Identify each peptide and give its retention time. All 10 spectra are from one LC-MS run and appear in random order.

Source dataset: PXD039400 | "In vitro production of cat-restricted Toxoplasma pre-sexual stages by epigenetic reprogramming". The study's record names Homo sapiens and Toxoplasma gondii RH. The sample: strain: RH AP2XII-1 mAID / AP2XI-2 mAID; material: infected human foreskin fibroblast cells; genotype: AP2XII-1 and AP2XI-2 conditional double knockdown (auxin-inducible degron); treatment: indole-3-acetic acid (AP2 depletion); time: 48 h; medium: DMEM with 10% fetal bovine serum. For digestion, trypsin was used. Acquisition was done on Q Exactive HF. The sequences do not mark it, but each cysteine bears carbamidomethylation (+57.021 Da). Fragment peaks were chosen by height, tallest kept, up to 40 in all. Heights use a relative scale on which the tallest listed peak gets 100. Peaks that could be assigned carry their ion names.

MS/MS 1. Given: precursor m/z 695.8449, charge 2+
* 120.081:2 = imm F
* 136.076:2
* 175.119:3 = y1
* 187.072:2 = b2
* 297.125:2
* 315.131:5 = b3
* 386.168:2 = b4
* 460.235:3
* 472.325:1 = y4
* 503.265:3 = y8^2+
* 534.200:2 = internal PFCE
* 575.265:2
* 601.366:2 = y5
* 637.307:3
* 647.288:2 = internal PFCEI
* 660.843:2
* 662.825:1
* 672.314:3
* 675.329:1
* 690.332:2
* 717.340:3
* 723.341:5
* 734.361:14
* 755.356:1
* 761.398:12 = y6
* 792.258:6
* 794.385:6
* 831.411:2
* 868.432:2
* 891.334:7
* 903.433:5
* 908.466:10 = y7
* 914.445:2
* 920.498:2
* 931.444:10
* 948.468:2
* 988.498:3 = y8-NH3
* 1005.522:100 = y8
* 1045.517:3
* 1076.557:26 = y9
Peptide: DAQAPFCEILAR - 0.99
Eluted at 145.9 min

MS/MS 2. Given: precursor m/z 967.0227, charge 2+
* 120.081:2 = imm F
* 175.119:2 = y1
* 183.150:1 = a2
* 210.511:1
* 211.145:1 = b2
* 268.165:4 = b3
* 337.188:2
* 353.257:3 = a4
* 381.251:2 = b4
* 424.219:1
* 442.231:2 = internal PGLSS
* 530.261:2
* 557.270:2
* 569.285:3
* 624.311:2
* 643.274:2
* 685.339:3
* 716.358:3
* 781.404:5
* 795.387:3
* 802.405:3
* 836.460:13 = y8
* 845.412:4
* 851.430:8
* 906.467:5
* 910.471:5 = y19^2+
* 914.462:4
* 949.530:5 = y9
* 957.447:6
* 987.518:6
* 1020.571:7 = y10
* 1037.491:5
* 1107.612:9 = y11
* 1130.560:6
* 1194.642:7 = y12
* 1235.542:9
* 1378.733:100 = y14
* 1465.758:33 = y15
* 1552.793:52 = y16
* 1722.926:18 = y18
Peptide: LPGLSSPSSSALGSFASLVR - 0.99
Eluted at 252.2 min

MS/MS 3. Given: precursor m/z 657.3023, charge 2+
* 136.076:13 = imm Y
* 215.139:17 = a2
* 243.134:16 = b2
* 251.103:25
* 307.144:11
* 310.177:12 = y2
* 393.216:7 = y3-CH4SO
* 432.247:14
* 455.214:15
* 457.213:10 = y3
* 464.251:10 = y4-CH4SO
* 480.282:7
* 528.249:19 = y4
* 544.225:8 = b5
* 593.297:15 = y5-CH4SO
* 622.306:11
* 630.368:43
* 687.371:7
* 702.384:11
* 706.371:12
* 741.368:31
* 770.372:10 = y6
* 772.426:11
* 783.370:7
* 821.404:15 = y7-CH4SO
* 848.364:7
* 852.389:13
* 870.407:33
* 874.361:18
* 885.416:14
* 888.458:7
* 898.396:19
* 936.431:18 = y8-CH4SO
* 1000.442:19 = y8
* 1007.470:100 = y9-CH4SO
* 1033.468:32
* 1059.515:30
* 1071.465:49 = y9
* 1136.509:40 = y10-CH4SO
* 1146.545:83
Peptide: IEADDIEAM(ox)YK - 0.99
Eluted at 58.7 min

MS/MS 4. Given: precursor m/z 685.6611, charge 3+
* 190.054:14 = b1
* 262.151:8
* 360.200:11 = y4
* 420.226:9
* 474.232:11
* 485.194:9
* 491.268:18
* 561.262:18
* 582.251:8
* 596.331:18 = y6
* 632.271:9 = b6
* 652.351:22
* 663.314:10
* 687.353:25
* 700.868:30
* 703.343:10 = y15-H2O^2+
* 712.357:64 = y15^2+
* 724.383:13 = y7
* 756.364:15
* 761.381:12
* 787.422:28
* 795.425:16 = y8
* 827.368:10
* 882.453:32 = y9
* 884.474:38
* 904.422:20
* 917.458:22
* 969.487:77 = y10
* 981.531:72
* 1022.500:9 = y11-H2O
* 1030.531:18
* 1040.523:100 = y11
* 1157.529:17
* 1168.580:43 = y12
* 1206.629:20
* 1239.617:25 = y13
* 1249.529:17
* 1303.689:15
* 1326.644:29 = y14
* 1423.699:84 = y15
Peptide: (ac)-M(ox)VGTNAPSAQASSAQHVGGAR - 0.99
Eluted at 48.7 min

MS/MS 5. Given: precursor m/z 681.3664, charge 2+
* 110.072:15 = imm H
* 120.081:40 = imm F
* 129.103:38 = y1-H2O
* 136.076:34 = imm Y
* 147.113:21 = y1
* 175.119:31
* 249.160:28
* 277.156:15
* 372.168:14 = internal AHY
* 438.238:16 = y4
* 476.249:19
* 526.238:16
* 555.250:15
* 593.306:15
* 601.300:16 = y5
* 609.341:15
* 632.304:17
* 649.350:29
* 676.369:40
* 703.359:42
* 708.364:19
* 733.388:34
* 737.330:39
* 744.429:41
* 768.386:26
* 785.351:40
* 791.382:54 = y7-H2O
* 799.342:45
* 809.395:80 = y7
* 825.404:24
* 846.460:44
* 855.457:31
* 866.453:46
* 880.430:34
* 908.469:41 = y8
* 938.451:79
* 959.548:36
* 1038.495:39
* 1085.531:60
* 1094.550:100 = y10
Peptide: GPISVVAHYFSGK - 0.99
Eluted at 166.6 min

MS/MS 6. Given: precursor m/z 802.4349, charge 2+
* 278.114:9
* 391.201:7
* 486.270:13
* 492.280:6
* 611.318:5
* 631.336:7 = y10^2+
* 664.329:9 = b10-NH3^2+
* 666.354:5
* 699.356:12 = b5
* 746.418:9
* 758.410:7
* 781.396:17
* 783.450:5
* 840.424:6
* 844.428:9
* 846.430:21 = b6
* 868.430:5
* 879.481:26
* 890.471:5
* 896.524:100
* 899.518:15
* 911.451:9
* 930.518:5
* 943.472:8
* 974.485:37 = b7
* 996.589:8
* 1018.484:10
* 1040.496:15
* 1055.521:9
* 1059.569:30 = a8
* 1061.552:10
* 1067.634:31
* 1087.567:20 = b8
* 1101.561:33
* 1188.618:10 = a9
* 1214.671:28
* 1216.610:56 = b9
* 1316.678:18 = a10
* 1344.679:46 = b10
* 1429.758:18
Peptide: WRENLFQLEQLK - 0.99
Eluted at 169.2 min

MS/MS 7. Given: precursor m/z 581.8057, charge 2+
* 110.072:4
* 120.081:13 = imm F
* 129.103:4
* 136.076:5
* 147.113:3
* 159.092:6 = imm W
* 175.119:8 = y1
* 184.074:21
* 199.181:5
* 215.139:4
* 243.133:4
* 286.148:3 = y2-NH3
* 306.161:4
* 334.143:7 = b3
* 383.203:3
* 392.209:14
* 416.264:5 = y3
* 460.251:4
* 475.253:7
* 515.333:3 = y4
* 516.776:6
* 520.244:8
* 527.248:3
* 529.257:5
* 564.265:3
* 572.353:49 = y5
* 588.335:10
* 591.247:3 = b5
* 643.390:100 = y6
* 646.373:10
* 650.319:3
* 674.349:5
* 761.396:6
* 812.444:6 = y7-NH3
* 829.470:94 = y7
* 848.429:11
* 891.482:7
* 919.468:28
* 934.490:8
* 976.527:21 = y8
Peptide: DAFWAGVLQR - 0.99
Eluted at 171.1 min

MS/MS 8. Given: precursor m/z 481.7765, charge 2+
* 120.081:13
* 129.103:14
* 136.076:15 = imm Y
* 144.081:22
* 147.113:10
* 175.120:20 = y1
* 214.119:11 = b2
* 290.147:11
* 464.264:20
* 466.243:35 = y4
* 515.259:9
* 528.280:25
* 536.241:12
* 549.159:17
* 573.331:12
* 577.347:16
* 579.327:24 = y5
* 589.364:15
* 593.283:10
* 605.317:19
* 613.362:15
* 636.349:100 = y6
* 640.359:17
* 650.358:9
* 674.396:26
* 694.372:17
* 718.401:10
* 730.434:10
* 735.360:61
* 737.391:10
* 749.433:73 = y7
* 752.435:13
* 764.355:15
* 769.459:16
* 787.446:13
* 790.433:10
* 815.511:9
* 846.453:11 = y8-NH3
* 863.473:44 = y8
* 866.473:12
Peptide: VNLGIGAYR - 0.99
Eluted at 73.1 min

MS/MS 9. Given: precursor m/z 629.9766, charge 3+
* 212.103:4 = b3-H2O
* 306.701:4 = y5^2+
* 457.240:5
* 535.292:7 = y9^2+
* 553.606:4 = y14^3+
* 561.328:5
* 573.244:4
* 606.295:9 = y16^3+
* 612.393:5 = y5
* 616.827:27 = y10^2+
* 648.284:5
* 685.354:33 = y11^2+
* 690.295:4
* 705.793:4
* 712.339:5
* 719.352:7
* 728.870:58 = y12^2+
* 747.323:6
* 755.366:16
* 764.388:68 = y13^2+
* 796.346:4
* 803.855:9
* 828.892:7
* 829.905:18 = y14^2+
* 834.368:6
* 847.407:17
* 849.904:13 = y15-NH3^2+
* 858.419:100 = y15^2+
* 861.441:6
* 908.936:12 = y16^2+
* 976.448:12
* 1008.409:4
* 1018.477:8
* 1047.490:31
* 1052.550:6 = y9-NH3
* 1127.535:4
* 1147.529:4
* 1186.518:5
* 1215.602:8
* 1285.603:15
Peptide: ATGMASHYAEQEAPLRR - 0.99
Eluted at 51.1 min

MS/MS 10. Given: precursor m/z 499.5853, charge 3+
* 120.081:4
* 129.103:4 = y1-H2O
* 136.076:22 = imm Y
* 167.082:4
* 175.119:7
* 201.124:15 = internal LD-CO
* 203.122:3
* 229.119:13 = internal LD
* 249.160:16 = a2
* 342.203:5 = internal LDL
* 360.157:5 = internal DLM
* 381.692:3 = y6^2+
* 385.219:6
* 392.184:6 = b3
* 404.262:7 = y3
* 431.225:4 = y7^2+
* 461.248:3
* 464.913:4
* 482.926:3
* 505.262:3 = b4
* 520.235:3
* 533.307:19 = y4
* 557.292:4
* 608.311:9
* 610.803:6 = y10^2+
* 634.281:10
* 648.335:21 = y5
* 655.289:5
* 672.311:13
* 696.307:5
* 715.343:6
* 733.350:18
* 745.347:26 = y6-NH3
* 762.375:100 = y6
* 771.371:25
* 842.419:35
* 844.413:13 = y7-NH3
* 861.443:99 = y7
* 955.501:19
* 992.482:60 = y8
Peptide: YLDLMVNDETRK - 0.99
Eluted at 82.4 min